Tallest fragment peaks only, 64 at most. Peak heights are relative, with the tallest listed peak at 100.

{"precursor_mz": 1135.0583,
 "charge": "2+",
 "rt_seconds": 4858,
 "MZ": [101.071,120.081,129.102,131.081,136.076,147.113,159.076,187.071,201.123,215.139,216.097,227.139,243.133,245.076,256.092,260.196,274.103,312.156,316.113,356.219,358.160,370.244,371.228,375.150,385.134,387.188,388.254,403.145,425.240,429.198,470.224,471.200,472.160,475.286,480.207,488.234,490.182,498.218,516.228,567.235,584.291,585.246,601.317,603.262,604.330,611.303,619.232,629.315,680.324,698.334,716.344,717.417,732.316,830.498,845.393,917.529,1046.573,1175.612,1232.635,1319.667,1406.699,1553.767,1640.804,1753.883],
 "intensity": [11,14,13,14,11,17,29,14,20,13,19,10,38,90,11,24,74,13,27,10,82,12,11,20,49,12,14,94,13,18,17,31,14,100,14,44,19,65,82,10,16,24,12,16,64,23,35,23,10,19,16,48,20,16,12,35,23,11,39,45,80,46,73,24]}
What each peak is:
| m/z | ion |
|---|---|
| 147.113 | y1 |
| 260.196 | y2 |
| 388.254 | y3 |
| 475.286 | y4 |
| 604.330 | y5 |
| 717.417 | y6 |
| 830.498 | y7 |
| 917.529 | y8 |
| 1046.573 | y9 |
| 1175.612 | y10 |
| 1232.635 | y11 |
| 1319.667 | y12 |
| 1406.699 | y13 |
| 1553.767 | y14 |
| 1640.804 | y15 |
| 1753.883 | y16 |
| 159.076 | b2 |
| 274.103 | b3 |
| 403.145 | b4 |
| 516.228 | b5 |
| 629.315 | b6 |
| 716.344 | b7 |
| 129.102 | y1-H2O |
| 370.244 | y3-H2O |
| 371.228 | y3-NH3 |
| 256.092 | b3-H2O |
| 385.134 | b4-H2O |
| 498.218 | b5-H2O |
| 611.303 | b6-H2O |
| 698.334 | b7-H2O |
| 131.081 | a2 |
| 375.150 | a4 |
| 488.234 | a5 |
| 601.317 | a6 |
| 187.071 | int(AD) |
| 201.123 | int(LS) |
| 215.139 | int(EL-CO) |
| 216.097 | int(SQ) |
| 243.133 | int(EL) |
| 245.076 | int(DE) |
| 316.113 | int(ADE) |
| 356.219 | int(ELL) |
| 358.160 | int(DEL) |
| 429.198 | int(ADEL) |
| 101.071 | Q immonium |
| 120.081 | F immonium |
Peptide candidates: {"SADELLSFSSGEESLLESQIK": "confident"}
PTMs: none
Molecular formula: C97H157N23O39
Calculated monoisotopic mass: 2268.1009 Da
Bond coverage: 19 of 20
Protein: T-complex protein 1 subunit theta (CCT8, Q7K3J0)
Protein positions: 261-281
Protein's organism: Drosophila melanogaster
Observed mass: 2268.102 Da
Order not fixed by the main ion series: S1-A2

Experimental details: Species sampled: Drosophila melanogaster. enzyme=trypsin. Precursors were fragmented using HCD; instrument: Q Exactive.